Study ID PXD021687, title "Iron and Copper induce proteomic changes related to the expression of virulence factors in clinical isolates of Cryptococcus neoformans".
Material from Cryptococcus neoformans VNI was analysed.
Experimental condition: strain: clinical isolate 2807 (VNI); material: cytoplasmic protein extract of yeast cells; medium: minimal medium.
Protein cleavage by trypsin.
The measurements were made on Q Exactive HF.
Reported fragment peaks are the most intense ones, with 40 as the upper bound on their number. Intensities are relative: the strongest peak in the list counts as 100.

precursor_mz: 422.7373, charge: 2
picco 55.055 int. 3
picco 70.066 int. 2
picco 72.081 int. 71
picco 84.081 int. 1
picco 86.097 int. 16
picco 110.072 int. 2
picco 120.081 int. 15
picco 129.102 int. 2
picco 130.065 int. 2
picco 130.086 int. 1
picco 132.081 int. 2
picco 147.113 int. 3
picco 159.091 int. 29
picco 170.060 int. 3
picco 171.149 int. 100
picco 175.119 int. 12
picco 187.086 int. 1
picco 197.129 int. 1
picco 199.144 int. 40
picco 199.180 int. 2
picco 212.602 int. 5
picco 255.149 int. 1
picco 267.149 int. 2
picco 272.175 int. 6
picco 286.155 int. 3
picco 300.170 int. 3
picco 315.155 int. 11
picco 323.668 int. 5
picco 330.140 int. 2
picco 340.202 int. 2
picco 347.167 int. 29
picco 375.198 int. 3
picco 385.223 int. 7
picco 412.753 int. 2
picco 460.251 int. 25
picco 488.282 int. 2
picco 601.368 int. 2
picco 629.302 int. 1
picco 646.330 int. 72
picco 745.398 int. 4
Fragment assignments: y1 +R at 175.119, y3 +GD at 347.167, y4 +L at 460.251, y5 +W at 646.330, y5++ at 323.668, y6 +V at 745.398, b2 +VV at 199.144, b3 +W at 385.223, y3-NH3 at 330.140, y5-NH3 at 629.302, y5-NH3++ at 315.155, a2 at 171.149, internal WL-CO at 272.175, internal VW at 286.155, internal WL at 300.170, imm(V) at 72.081, imm(L/I) at 86.097, imm(W) at 159.091
Suggested sequence: VVWLGDR
Est. probability: 0.99
Lower-ranked matches: none found
PTMs: none | Molecular formula: C39H61N11O10 | Calculated monoisotopic mass: 843.4603 Da | Mass error: -0.3 ppm | Bonds covered: 5 of 6 | Taxon: Cryptococcus neoformans | Measured neutral mass: 843.460 Da | Residues whose order the peaks leave open: G5-D6